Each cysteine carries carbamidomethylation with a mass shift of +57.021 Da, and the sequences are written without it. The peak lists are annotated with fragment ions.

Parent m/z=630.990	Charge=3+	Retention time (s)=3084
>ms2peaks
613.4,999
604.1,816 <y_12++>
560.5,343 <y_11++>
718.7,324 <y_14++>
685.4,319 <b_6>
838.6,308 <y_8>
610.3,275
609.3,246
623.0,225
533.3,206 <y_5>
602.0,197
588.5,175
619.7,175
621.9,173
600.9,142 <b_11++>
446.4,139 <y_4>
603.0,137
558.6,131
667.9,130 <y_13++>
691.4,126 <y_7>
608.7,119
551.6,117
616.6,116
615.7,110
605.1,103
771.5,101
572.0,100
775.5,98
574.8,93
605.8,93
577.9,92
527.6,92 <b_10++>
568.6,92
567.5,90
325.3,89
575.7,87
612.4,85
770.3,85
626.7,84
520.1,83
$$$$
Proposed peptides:
#1 ENVLTQSPAIM(ox)SASLGEK	confident, 99%
Mods: oxidation on M11 | Formula: C79H135N21O30S | Share of listed intensity explained: 39% | Source protein: Immunoglobulin kappa variable 4-50 (Igkv4-50, A0A0B4J1J0) | Neutral mass: 1889.948 Da | Peptide ends: one end was not made by the enzyme

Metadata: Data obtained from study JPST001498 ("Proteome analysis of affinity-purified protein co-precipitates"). The sample originates from Mus musculus. Sample details: strain: 3T3-L1; material: pre-adipocyte cells; treatment: empty vector control; extract: tandem affinity purification (anti-FLAG then anti-JMJD1A). The peptides result from digestion with trypsin. The experiment used LTQ Orbitrap Elite as its mass spectrometer. Fragments were measured at unit resolution, so match them within 0.5 m/z.